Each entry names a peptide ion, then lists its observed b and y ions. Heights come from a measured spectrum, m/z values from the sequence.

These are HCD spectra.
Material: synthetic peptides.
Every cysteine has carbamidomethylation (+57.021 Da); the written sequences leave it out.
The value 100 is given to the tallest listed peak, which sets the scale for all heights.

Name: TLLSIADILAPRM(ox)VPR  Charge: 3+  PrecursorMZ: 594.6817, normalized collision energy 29
<peaks>
x=215.139 abundance=42 ann=b2
x=328.223 abundance=5 ann=b3
x=415.255 abundance=3 ann=b4
x=421.737 abundance=4 ann=y7++
x=478.279 abundance=2 ann=y8++
x=534.821 abundance=9 ann=y9++
x=592.334 abundance=9 ann=y10++
x=627.853 abundance=32 ann=y11++
x=684.395 abundance=22 ann=y12++
x=727.911 abundance=78 ann=y13++
x=784.453 abundance=100 ann=y14++
x=840.995 abundance=2 ann=y15++
</peaks>

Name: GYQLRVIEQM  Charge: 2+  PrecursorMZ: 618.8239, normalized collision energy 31
<peaks>
x=150.058 abundance=48 ann=y1
x=221.092 abundance=16 ann=b2
x=278.117 abundance=25 ann=y2
x=309.672 abundance=2 ann=b5++
x=349.151 abundance=17 ann=b3
x=359.206 abundance=3 ann=b6++
x=407.159 abundance=8 ann=y3
x=415.748 abundance=4 ann=b7++
x=462.235 abundance=1 ann=b4
x=480.269 abundance=7 ann=b8++
x=520.244 abundance=1 ann=y4
x=544.298 abundance=2 ann=b9++
x=618.336 abundance=42 ann=b5
x=717.404 abundance=32 ann=b6
x=775.413 abundance=17 ann=y6
x=830.488 abundance=81 ann=b7
x=888.497 abundance=27 ann=y7
x=959.531 abundance=100 ann=b8
x=1016.556 abundance=19 ann=y8
x=1087.589 abundance=28 ann=b9
</peaks>

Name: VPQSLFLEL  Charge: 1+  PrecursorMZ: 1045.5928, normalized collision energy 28
<peaks>
x=197.128 abundance=8 ann=b2
x=325.187 abundance=19 ann=b3
x=374.229 abundance=6 ann=y3
x=412.219 abundance=35 ann=b4
x=521.297 abundance=5 ann=y4
x=525.303 abundance=65 ann=b5
x=634.381 abundance=3 ann=y5
x=672.372 abundance=100 ann=b6
x=721.413 abundance=3 ann=y6
x=785.456 abundance=74 ann=b7
x=849.472 abundance=3 ann=y7
x=914.498 abundance=81 ann=b8
x=946.524 abundance=35 ann=y8
</peaks>

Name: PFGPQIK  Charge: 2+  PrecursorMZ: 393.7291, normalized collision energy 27
<peaks>
x=147.113 abundance=14 ann=y1
x=245.128 abundance=15 ann=b2
x=260.197 abundance=7 ann=y2
x=302.150 abundance=5 ann=b3
x=345.203 abundance=2 ann=y6++
x=388.255 abundance=2 ann=y3
x=485.308 abundance=15 ann=y4
x=527.261 abundance=13 ann=b5
x=542.330 abundance=90 ann=y5
x=640.345 abundance=4 ann=b6
x=689.398 abundance=100 ann=y6
</peaks>